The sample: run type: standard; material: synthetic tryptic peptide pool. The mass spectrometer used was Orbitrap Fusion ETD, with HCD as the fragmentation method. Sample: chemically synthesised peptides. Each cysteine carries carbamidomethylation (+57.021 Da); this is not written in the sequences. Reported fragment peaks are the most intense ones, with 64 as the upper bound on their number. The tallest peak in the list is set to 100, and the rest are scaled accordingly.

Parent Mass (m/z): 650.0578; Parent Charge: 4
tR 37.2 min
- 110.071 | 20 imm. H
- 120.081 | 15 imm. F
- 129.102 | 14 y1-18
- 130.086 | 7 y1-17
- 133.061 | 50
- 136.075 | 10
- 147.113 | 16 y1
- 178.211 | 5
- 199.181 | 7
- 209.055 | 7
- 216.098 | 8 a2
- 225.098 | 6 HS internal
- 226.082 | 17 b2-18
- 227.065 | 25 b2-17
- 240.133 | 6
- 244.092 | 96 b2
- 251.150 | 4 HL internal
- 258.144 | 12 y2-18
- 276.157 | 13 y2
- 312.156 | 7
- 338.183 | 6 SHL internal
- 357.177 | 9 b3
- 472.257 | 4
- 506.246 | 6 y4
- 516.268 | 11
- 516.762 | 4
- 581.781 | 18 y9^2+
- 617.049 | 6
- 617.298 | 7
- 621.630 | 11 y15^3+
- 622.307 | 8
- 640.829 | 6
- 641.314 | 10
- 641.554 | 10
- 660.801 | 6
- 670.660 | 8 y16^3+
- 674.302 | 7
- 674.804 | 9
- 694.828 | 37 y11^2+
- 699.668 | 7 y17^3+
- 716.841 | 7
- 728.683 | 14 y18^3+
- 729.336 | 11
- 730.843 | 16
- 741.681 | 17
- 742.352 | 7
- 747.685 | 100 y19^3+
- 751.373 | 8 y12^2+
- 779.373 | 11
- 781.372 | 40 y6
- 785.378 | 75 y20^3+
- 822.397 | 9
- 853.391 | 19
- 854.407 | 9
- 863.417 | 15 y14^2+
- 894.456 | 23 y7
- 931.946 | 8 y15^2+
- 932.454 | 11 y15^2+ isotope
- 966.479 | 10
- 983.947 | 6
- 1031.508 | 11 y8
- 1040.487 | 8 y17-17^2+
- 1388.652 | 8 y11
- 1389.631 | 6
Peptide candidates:
1. DQLGSSFHSHLPEMHIFQTEEK | confident, 99%
PTMs: none
Elemental formula: C114H169N31O37S
Monoisotopic mass: 2596.2016 Da
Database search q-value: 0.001
Neutral mass: 2596.202 Da